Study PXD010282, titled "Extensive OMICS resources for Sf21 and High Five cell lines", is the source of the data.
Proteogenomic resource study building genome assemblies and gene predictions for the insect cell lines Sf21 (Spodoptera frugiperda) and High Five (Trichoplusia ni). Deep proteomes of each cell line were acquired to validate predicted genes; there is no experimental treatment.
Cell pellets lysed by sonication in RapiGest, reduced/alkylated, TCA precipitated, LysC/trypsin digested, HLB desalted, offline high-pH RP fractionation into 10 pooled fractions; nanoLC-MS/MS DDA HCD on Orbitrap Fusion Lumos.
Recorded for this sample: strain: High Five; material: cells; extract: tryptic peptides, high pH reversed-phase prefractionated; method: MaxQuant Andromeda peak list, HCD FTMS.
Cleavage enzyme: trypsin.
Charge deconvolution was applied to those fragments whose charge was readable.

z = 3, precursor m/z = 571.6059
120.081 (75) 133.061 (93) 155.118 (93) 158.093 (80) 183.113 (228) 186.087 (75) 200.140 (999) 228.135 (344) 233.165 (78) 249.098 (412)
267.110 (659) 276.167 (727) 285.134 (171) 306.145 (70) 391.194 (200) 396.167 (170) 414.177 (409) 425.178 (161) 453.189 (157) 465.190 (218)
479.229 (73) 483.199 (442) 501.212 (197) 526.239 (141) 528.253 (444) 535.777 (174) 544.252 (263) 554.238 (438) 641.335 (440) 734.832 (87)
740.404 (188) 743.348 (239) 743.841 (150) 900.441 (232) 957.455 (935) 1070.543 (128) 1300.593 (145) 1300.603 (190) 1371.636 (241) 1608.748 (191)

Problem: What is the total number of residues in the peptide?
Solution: Residue count: 15.

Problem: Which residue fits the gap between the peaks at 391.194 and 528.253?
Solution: Observed difference: 137.059. Matching residue: histidine (H). Residue mass: 137.059.

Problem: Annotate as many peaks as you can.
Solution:
| m/z | ion |
|---|---|
| 276.167 | y2 +TR |
| 391.194 | y3 +D |
| 528.253 | y4 +H |
| 641.335 | y5 +L |
| 740.404 | y6 +V |
| 900.441 | y7 +C[+57.0215] |
| 957.455 | y8 +G |
| 479.229 | y8^2 |
| 1070.543 | y9 +L |
| 535.777 | y9^2 |
| 1300.593 | y11 +DD |
| 1371.636 | y12 +A |
| 743.348 | y13^2 +N |
| 228.135 | b2 +NL |
| 158.093 | y1-NH3 |
| 734.832 | y13-NH3^2 |
| 200.140 | a2 |
| 186.087 | internal NA |

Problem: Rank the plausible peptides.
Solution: {"NLNADDLGC[+57.0215]VLHDTR": "near certain"}

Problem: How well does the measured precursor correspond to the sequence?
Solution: We calculate m/z 571.6055, so the error is +0.6 ppm.